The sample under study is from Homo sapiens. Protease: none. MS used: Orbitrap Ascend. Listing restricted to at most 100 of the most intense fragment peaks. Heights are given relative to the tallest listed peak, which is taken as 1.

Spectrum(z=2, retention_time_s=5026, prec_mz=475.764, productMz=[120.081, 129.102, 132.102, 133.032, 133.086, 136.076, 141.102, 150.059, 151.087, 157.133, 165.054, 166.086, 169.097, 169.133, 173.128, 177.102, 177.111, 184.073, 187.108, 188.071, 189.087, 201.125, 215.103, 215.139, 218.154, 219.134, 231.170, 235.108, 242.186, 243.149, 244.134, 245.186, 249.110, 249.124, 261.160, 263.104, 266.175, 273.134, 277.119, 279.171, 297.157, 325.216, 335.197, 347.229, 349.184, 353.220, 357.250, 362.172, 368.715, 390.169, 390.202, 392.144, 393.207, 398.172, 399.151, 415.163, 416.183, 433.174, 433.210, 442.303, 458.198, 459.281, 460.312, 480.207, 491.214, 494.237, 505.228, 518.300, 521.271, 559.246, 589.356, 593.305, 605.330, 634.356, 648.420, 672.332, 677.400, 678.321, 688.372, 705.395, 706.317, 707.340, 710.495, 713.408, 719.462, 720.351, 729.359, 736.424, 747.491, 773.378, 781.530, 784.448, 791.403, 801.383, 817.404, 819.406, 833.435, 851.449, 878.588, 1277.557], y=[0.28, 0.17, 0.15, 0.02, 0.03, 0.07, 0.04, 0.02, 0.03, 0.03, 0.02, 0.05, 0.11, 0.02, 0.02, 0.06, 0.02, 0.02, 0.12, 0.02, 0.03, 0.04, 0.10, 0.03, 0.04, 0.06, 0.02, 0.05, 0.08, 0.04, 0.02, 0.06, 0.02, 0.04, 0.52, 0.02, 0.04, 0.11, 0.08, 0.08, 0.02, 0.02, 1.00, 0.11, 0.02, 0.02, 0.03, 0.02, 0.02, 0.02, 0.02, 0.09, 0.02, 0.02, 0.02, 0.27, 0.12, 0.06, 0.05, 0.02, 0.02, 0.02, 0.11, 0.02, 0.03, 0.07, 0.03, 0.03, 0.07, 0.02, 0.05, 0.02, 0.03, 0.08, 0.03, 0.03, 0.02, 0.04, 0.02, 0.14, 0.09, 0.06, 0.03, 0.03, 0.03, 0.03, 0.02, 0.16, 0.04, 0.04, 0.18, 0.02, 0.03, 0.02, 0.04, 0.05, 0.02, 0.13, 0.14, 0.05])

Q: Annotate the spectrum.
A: y1+ +L 132.102, y2+ +S 219.134, y3+ +K 347.229, y4+ +I 460.312, y5+ +E 589.356, y6+ +F 736.424, y6++ 368.715, y7+ +D 851.449, b2+ +VD 215.103, b3+ +F 362.172, b4+ +E 491.214, y2-H2O+ 201.125, y4-H2O+ 442.303, y7-H2O+ 833.435, a2+ 187.108, internal-FEI 390.202, internal-DFE 392.144, internal-DFEI 505.228, internal-FEIK 518.300, Imm-F 120.081

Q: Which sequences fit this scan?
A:
#1 VDFEIKSL, high, 99%

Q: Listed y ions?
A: y1, y2, y3, y4, y5, y6 and y7.

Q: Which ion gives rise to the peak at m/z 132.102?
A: The signal at m/z 132.102 corresponds to y1+, namely the last residue (L), charge 1+.

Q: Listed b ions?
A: b2, b3 and b4.

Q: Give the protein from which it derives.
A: Phospholipid scramblase 1 (PLSCR1, O15162), residues 243 to 250.